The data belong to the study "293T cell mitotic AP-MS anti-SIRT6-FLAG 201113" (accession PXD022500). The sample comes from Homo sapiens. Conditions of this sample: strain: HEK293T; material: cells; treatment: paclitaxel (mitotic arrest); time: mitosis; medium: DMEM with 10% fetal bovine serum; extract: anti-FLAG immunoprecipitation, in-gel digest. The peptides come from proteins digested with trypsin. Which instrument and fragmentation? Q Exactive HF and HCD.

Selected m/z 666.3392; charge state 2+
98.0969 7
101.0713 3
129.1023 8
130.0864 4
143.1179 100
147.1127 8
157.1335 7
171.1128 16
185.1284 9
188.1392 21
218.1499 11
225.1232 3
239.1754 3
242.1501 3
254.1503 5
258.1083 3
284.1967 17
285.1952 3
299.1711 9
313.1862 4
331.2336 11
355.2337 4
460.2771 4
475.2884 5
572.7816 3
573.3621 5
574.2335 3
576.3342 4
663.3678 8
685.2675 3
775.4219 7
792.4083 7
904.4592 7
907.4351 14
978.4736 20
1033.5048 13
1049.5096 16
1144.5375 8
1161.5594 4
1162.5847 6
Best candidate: [Carbamidomethyl]-LQEESDLELAK (confidence 90%)
Modifications: carbamidomethylation on the N-terminus
Chemical formula: C56H94N14O23
Backbone bonds with an ion: 9 of 10
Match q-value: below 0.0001
Source protein: Eukaryotic translation initiation factor 3 subunit J (EIF3J, O75822)
Position in protein: 123-133
Species: Homo sapiens
Neutral mass: 1330.664 Da
Order taken from the database: S5-D6
Annotated peaks:
98.0969 7 ?
101.0713 3 imm(Q)
129.1023 8 y1-H2O
130.0864 4 y1-NH3
143.1179 100 a1
147.1127 8 y1
157.1335 7 int LA-CO
171.1128 16 b1
185.1284 9 int LA
188.1392 21 ?
218.1499 11 y2
225.1232 3 ?
239.1754 3 ?
242.1501 3 ?
254.1503 5 ?
258.1083 3 int QE
284.1967 17 ?
285.1952 3 ?
299.1711 9 b2
313.1862 4 ?
331.2336 11 y3
355.2337 4 ?
460.2771 4 y4
475.2884 5 ?
572.7816 3 ?
573.3621 5 y5
574.2335 3 ?
576.3342 4 ?
663.3678 8 ?
685.2675 3 ?
775.4219 7 y7
792.4083 7 ?
904.4592 7 y8
907.4351 14 ?
978.4736 20 ?
1033.5048 13 y9
1049.5096 16 ?
1144.5375 8 y10-NH3
1161.5594 4 y10
1162.5847 6 ?